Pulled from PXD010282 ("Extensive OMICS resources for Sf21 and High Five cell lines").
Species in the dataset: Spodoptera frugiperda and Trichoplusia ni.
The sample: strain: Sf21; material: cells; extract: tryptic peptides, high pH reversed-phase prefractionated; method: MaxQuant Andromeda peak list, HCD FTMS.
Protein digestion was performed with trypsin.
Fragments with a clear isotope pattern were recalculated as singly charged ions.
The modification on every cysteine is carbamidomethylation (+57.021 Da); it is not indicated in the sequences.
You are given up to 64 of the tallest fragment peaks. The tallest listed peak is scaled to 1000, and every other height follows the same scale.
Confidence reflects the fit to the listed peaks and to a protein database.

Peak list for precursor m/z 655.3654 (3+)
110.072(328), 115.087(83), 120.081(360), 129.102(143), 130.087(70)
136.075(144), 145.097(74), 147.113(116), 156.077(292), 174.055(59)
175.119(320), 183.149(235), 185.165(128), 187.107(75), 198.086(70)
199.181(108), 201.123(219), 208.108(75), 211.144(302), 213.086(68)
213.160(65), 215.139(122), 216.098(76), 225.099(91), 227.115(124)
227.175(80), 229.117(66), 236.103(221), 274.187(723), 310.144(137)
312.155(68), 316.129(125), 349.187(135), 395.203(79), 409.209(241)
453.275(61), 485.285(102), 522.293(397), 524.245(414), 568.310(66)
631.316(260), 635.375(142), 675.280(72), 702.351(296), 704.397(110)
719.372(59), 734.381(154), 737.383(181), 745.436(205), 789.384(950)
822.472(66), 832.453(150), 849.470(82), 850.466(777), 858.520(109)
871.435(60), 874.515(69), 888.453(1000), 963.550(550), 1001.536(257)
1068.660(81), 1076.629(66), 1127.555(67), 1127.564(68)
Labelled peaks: 888.453 y8; 789.384 y7; 850.466 b8; 274.187 y2; 963.550 b9; 522.293 b5; 175.119 y1; 211.144 b2; 702.351 y6; 631.316 y5; 1001.536 y9; 409.209 internal-PPDV; 183.149 a2; 201.123 internal-LS; 832.453 b8-H2O; 635.375 b6; 185.165 internal-VL-CO; 704.397 b7-H2O; 199.181 internal-LI-CO; 227.175 internal-LI; 216.098 internal-SQ; 187.107 internal-VS; 198.086 internal-SQ-H2O; 312.155 internal-PDV; 213.086 internal-PD; 1076.629 b10; 822.472 a8; 213.160 internal-VL
Candidates, best first: {"IPPDVLSQLIVSANQDVR": 0.99}
Modifications: none | Chemical formula: C86H146N24O28 | Share of listed intensity explained: 62% | Bonds covered: 11 of 17 | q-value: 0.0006 | Stretches of unproven order: I1-P2, P3-V5, S7-Q8, N14-D16